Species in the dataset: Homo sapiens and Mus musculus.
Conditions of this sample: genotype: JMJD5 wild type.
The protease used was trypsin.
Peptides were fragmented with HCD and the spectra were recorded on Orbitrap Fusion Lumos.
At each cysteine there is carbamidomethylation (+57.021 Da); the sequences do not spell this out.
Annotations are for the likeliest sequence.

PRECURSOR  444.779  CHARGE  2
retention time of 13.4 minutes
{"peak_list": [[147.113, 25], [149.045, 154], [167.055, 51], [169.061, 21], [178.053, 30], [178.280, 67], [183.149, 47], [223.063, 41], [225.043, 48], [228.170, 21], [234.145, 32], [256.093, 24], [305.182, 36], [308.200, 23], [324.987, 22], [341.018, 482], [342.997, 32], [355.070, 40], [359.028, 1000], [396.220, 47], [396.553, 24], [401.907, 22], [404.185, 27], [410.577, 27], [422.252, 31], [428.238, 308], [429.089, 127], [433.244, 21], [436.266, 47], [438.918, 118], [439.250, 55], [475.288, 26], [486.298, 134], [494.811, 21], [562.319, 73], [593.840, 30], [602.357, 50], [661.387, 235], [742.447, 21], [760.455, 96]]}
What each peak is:
- 147.113: y1 +K
- 234.145: y2 +S
- 305.182: y3 +A
- 475.288: y5 +GI
- 562.319: y6 +S
- 661.387: y7 +V
- 760.455: y8 +V
- 228.170: b2 +KV
- 742.447: b8
- 436.266: precursor-NH3++
Ranking:
* KVVSGIASK (prob. 99%)
PTMs: none; Calculated mass: 887.5440 Da; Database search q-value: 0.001; From protein: Disks large-associated protein 5 (DLGAP5, Q15398); Taxon: Homo sapiens; Neutral mass: 887.543 Da; Residues the ladder does not order: G5-I6